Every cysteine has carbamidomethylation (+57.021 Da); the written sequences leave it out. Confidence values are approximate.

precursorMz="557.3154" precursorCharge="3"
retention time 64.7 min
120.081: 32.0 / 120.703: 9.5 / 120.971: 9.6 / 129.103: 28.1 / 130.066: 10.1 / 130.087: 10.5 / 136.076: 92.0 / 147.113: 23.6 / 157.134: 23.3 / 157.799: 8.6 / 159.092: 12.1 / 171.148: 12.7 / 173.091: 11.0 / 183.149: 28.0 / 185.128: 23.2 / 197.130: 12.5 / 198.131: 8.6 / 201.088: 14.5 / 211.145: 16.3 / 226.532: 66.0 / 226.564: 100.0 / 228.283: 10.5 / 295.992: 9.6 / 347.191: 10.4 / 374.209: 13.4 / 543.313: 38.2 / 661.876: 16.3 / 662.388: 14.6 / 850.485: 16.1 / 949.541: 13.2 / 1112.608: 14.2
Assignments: 136.076 [Y immonium], 543.313 [y5], 129.103 [y1-H2O], 183.149 [int. PI-CO], 147.113 [y1], 157.134 [a2], 185.128 [b2], 211.145 [int. PI], 661.876 [y12++], 850.485 [y8], 201.088 [int. AE], 1112.608 [y10], 374.209 [int. YPI], 949.541 [y9], 197.130 [int. PV], 173.091 [int. AE-CO], 130.087 [y1-NH3], 347.191 [y3], 130.066 [y2-NH3++]
Candidate sequences:
1. LAYPIYVGHLPVAEK: 0.99
Elemental formula: C81H124N18O20 | Mass error: +0.3 ppm | Explained intensity: 59% | Bonds covered: 8 of 14 | Order taken from the database: L1-A2, P4-I5, G8-L10, P11-V12, A13-E14

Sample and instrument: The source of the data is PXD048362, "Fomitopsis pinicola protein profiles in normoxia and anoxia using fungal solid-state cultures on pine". Taxonomy: Fomitopsis pinicola. The protease used was trypsin. Instrument = Orbitrap Exploris 480.